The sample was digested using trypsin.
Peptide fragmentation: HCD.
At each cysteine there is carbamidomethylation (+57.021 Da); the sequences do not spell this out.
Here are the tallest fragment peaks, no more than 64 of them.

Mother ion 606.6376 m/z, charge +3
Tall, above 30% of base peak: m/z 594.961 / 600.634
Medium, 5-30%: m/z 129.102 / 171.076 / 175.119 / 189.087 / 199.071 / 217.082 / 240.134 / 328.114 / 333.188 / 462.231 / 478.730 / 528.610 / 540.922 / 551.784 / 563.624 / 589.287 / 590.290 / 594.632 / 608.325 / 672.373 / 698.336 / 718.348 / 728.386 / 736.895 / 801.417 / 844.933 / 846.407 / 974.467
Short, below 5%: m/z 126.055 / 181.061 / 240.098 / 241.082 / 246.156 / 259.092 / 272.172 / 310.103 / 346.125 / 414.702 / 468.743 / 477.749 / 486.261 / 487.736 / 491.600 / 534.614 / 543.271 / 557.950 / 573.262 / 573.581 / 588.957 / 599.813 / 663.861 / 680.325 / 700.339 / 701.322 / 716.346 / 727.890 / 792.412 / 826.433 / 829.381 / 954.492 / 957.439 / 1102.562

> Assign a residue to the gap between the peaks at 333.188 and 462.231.
The step is 129.043; glutamate (E) has residue mass 129.043 and matches it.

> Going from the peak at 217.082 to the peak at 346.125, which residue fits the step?
Measured gap 129.043 versus residue mass 129.043: a match to glutamate (E).

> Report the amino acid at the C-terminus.
Arginine, written R.

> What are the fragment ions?
y1 (175.119); a2 (189.087); b2-H2O (199.071); b2 (217.082); internal EE-H2O (241.082); y2 (246.156); internal EE (259.092); b3-H2O (328.114); y3 (333.188); b3 (346.125); y7-H2O 2+ (414.702); y4 (462.231); b8-H2O 2+ (477.749); y8-H2O 2+ (478.730); y8 2+ (487.736); y12 3+ (491.600); y13 3+ (534.614); y9-NH3 2+ (543.271); y9 2+ (551.784); y14 3+ (563.624); y5-NH3 (573.262); y5 (590.290); y10-NH3 2+ (599.813); parent-H2O 3+ (600.634); y10 2+ (608.325); y11-NH3 2+ (663.861); y11 2+ (672.373); b6-H2O (698.336); y6-H2O (700.339); y6-NH3 (701.322); b6 (716.346); y6 (718.348); y12-H2O 2+ (727.890); y12-NH3 2+ (728.386); y12 2+ (736.895); y13-H2O 2+ (792.412); y13 2+ (801.417); b7-H2O (826.433); y7-NH3 (829.381); y14 2+ (844.933); y7 (846.407); b8-H2O (954.492); y8-NH3 (957.439); y8 (974.467); y9 (1102.562)

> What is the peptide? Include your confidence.
ESEEKLKQQQQESAR 0.99